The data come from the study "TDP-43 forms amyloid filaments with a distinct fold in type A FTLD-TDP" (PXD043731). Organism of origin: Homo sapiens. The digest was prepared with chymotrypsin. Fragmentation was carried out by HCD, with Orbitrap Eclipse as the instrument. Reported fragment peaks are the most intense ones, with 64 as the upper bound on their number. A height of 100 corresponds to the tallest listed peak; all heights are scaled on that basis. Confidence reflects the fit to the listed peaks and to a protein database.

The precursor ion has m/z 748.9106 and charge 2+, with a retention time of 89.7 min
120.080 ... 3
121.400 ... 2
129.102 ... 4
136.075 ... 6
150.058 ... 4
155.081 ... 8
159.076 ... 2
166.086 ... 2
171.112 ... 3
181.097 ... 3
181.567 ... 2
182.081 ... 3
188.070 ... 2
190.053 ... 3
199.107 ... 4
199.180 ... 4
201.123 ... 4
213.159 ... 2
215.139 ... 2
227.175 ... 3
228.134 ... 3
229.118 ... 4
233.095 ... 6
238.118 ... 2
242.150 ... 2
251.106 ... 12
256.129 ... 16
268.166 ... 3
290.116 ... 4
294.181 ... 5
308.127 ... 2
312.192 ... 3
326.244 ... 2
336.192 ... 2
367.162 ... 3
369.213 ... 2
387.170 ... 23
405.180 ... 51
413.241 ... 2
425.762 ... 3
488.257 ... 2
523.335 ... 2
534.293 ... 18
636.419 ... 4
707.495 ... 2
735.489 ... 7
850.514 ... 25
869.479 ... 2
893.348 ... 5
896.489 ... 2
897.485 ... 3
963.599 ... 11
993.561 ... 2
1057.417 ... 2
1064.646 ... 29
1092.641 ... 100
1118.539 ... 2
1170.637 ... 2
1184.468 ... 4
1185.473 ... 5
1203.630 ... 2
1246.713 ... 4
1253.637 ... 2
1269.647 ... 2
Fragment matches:
150.06,y1 +M
251.11,y2 +T
308.13,y3 +G
405.18,y4 +P
523.34,b5
636.42,b6 +L
735.49,b7 +V
850.51,b8 +D
425.76,b8++
963.60,b9 +L
1092.64,b10 +E
1246.71,b12 +PG
233.10,y2-H2O
290.12,y3-H2O
387.17,y4-H2O
707.50,a7
1064.65,a10
155.08,int PG
159.08,int GT
171.11,int AV
201.12,int DL-CO
213.16,int VL
229.12,int DL
238.12,int PGT-H2O
256.13,int PGT
Top hit: VPRAVLVDLEPGTM
Match probability: 0.99
Modified residues: none
Molecular formula: C66H113N17O20S
Backbone bonds with an ion: 9 of 13
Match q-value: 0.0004
Cleavage: one end was not made by the enzyme
Order not fixed by the main ion series: V1-V5